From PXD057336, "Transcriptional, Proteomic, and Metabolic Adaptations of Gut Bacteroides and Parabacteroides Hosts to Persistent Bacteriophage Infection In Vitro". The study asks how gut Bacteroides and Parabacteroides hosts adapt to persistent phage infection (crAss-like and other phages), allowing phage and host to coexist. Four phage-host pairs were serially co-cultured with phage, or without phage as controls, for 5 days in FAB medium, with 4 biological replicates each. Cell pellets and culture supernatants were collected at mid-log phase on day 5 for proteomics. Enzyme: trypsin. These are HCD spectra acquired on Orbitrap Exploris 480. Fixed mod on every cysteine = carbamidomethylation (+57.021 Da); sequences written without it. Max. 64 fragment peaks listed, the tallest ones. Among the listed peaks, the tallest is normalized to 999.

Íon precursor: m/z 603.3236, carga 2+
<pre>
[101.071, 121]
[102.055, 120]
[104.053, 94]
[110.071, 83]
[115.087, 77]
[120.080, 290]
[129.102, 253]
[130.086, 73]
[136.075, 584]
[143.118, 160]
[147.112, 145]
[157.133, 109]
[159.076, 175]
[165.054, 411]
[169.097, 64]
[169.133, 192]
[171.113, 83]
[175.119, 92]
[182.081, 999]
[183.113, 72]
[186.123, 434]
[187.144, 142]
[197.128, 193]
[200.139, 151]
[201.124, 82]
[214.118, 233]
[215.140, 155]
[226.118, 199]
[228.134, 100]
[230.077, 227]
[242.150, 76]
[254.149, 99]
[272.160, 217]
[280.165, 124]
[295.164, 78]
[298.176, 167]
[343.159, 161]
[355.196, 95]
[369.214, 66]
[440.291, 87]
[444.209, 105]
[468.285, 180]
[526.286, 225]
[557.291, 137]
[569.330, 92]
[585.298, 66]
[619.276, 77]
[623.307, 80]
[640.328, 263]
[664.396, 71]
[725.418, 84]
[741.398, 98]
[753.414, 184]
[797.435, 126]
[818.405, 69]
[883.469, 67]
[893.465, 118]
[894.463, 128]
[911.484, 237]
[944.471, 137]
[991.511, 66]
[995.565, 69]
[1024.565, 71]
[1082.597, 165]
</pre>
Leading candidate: TGLPVTLDNIY (99%)
Modified residues: none; Matched intensity: 42%; Backbone bonds with an ion: 8 of 10; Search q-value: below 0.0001; Precursor neutral mass: 1204.633 Da; Residues the ladder does not order: T1-G2, L7-D8
Labelled peaks: imm(Y) at 136.075, b2 at 159.076, y1 at 182.081, b3-H2O at 254.149, b3 at 272.160, internal PVT-H2O at 280.165, y2 at 295.164, internal PVT at 298.176, internal LDN at 343.159, b4 at 369.214, internal TLDN at 444.209, b5 at 468.285, internal PVTLD at 526.286, b6 at 569.330, internal PVTLDN at 640.328, b7-H2O at 664.396, b8 at 797.435, b9-H2O at 893.465, b9-NH3 at 894.463, b9 at 911.484, b10 at 1024.565